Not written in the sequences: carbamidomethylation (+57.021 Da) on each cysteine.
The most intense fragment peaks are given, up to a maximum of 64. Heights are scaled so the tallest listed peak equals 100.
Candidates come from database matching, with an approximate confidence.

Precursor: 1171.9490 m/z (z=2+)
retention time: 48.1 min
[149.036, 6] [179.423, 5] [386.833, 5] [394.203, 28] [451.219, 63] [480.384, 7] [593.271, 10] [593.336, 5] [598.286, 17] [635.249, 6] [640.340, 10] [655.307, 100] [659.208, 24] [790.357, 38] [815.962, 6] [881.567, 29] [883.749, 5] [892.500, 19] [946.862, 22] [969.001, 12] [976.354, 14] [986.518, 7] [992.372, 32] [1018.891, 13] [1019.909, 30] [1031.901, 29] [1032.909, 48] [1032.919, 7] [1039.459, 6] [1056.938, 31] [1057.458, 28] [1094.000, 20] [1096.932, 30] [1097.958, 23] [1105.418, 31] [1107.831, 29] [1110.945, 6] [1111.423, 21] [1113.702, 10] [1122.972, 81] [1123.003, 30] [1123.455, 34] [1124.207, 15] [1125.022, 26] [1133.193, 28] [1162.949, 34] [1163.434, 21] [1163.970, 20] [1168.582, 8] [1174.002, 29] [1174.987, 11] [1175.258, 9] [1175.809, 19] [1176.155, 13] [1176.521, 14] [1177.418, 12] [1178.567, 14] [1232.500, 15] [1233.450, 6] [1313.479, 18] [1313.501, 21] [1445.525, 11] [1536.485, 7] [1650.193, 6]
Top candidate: VEAKEES[+79.9663]EESDEDMGFGLFD (0.85)
Calculated mass: 2341.8821 Da; Mass error: +0.6 ppm; Explained intensity: 37%; Backbone bonds with an ion: 8 of 19; Order not fixed by the main ion series: V1-E9, S10-D11, E12-M14
Assignments: 394.203 is y3; 451.219 is y4; 598.286 is y5; 655.307 is y6; 1232.500 is y11; 1111.423 is b9; 1313.479 is b11; 1031.901 is b18++; 1105.418 is b19++; 1096.932 is b19-NH3++; 1122.972 is prec-H3PO4++; 1162.949 is prec-H2O++; 1163.434 is prec-NH3++

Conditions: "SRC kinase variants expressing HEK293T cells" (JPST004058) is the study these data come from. The sample material stems from Homo sapiens. Proteins were digested with trypsin.